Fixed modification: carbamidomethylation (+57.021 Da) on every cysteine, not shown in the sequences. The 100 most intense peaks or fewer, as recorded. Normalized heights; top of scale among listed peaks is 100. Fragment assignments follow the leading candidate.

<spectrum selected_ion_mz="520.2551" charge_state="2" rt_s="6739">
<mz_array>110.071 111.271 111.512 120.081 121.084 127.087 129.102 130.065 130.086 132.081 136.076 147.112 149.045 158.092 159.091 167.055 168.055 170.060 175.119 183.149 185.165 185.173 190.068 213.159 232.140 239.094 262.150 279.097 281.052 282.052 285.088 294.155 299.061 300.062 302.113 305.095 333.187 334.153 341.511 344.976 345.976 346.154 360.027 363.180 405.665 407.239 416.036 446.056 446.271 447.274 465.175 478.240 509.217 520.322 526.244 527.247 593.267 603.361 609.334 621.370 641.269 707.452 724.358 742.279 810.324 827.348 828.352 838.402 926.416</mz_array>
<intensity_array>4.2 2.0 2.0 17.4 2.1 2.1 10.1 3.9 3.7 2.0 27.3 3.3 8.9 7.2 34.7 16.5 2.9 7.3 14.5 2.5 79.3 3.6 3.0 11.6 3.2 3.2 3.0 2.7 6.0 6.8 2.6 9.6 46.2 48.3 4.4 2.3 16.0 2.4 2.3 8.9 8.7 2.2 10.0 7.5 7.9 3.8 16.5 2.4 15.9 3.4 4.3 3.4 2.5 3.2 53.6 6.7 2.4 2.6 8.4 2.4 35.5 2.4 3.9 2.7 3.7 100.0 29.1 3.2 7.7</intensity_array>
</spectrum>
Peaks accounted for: imm Y = 136.076, y1-NH3 = 158.092, imm W = 159.091, y1 = 175.119, a2 = 185.165, b2 = 213.159, y2 = 232.140, int DY = 279.097, int WD = 302.113, y3-NH3 = 346.154, y3 = 363.180, y6-NH3^2+ = 405.665, int WDY = 465.175, y4-NH3 = 509.217, y4 = 526.244, y4 isotope = 527.247, y5 = 641.269, y6-NH3 = 810.324, y6 = 827.348, y6 isotope = 828.352, y7 = 926.416
Proposed peptide: LVWDYMGR, near certain, 99%
Formula: C48H70N12O12S
Calculated mass: 1038.4957 Da

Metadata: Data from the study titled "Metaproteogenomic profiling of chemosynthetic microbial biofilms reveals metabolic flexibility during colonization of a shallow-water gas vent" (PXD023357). Sample details: organism: microbial mat metagenome (Epsilon- and Gammaproteobacteria); material: filamentous microbial biofilm; setting: shallow-water marine gas vent, about 3 m depth; extract: total protein, Laemmli buffer and urea, in-gel trypsin digest; method: label-free nanoLC-MS/MS, C18, Q Exactive HF, data-dependent acquisition. Digestion was done with trypsin.